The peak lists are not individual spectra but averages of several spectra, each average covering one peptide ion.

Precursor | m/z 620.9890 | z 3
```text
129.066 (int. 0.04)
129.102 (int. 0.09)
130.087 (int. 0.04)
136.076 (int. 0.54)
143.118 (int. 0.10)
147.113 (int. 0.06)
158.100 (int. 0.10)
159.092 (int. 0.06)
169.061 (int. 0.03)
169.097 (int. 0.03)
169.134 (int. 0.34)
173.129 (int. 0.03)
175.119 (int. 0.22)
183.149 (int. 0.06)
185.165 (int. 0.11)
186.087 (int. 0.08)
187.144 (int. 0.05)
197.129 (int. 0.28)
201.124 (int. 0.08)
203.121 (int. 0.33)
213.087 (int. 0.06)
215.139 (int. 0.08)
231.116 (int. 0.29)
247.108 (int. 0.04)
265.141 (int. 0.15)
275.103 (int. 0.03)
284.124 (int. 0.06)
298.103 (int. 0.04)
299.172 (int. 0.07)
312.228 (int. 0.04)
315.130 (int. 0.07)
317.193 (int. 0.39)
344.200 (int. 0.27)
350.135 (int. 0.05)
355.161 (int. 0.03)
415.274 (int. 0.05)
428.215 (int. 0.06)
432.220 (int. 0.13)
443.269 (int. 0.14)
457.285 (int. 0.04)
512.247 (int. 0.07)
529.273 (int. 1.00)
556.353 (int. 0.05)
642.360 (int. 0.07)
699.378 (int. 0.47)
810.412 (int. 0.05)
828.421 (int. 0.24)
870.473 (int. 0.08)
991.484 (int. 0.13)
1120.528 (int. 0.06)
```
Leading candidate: MVLVLGQEYEGLPDAAR (99%)
Modifications: none; Chemical formula: C82H133N21O26S; Intensity explained: 75%; Source protein: Uncharacterized tRNA/rRNA methyltransferase YfiF (yfiF, P0AGJ5); Position in protein: 292-308; Order taken from the database: M1-V2, G6-Q7
Marked peaks: y5 at 529.273, imm. Y at 136.076, y7 at 699.378, y3 at 317.193, a2 at 203.121, b2 at 231.116, b3 at 344.200, y8 at 828.421, y1 at 175.119, y5++ at 265.141, b4 at 443.269, y4 at 432.220, y9 at 991.484, b8 at 870.473, internal-GQ at 186.087, internal-GQE at 315.130, y6 at 642.360, y5-NH3 at 512.247, internal-LGQ at 299.172, internal-LGQE at 428.215, internal-PD at 213.087, internal-PDA at 284.124, y10 at 1120.528, b5 at 556.353, a4 at 415.274, internal-YEG at 350.135, y8-H2O at 810.412, internal-VLV at 312.228, internal-PDAA at 355.161

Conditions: Organism: Escherichia coli. Acquired with HCD fragmentation.